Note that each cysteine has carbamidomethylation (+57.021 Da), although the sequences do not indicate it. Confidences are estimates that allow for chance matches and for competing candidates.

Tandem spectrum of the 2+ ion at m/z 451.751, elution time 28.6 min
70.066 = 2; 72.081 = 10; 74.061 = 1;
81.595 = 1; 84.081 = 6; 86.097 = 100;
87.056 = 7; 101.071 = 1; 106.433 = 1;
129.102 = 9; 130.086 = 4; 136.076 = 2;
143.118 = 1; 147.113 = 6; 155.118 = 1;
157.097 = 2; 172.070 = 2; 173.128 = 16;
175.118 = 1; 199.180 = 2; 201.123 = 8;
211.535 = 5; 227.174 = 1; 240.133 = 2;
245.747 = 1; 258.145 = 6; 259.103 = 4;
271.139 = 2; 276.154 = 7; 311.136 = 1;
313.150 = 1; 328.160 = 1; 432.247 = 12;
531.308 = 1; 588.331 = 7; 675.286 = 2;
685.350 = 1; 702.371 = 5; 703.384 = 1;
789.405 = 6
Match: LSNGVGVEK
Conf.: 0.99
PTMs: none; Molecular formula: C38H67N11O14; Theoretical neutral mass: 901.4869 Da; Backbone bonds with an ion: 7 of 8; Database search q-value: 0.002; Measured neutral mass: 901.487 Da; Order taken from the database: G6-V7
Matched peaks: 72.081 [imm(V)]; 84.081 [imm(K-NH3)]; 86.097 [imm(L/I)]; 87.056 [imm(N)]; 129.102 [y1-H2O+]; 130.086 [y1-NH3+]; 147.113 [y1+]; 157.097 [internal GV]; 172.070 [internal NG]; 173.128 [a2+]; 201.123 [b2+]; 258.145 [y2-H2O+]; 259.103 [internal SNG]; 271.139 [internal NGV]; 276.154 [y2+]; 328.160 [internal NGVG]; 432.247 [y4+]; 531.308 [y5+]; 588.331 [y6+]; 685.350 [y7-NH3+]; 702.371 [y7+]; 789.405 [y8+]

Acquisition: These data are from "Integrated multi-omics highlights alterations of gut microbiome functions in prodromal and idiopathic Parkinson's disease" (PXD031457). The protein sample was treated with trypsin for digestion. Note that the instrument was Q Exactive HF.